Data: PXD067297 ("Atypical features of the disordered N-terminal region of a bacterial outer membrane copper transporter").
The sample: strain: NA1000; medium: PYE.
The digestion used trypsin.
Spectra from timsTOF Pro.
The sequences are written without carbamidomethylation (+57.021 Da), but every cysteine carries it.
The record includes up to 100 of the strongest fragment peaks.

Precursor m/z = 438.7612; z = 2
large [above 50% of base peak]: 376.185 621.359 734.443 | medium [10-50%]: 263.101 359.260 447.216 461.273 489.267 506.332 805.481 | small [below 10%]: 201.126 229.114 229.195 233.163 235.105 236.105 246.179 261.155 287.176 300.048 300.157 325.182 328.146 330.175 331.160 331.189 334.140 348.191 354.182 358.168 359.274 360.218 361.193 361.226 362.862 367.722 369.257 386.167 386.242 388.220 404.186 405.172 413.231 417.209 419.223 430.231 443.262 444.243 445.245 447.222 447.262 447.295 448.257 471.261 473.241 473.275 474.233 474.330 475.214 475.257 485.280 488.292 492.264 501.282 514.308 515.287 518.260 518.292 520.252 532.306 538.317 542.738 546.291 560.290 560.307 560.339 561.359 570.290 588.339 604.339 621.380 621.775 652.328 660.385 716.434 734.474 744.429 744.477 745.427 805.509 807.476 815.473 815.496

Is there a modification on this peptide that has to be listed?
No modifications to list.

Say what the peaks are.
246.179 → y2
359.260 → y3
506.332 → y4
621.359 → y5
734.443 → y6
367.722 → y6++
805.481 → y7
518.260 → b5
604.339 → y5-NH3
716.434 → y6-H2O
235.105 → int DF-CO
263.101 → int DF
300.157 → int ALD
376.185 → int LDF
447.222 → int ALDF
489.267 → int LDFI

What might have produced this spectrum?
AALDFIVK (high, 99%)

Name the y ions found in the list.
y2, y3, y4, y5, y6 and y7.

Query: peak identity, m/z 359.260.
m/z: 359.260 | Ion: y3 | Description: the last 3 residues (IVK), charge 1+